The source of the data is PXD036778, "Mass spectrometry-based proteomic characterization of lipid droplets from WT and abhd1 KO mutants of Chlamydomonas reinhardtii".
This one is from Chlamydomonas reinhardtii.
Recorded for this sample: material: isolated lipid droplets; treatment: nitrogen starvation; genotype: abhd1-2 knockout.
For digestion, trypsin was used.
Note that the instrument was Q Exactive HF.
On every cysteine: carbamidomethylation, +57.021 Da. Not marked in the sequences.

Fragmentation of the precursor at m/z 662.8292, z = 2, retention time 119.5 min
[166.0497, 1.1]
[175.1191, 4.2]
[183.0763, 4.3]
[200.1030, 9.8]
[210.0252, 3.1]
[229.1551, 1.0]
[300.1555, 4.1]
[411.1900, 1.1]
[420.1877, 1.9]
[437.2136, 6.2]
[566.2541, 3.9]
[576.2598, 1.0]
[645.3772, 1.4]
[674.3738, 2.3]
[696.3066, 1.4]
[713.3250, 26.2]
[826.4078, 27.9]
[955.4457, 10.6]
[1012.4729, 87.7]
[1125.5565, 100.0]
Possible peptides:
1) AQLGEIFEFDR (confidence 0.99)
Modifications: none | Chemical formula: C60H89N15O19 | Calculated monoisotopic mass: 1323.6459 Da | Matched intensity: 96% | Backbone bonds with an ion: 8 of 10 | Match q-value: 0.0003 | Protein match: Photosystem II CP47 reaction center protein (psbB, P37255) | Taxon: Chlamydomonas reinhardtii
Ions assigned: 1125.5565 -> y9 | 1012.4729 -> y8 | 826.4078 -> y6 | 713.3250 -> y5 | 955.4457 -> y7 | 200.1030 -> b2 | 437.2136 -> y3 | 183.0763 -> b2-NH3 | 175.1191 -> y1 | 300.1555 -> internal LGE | 566.2541 -> y4 | 420.1877 -> y3-NH3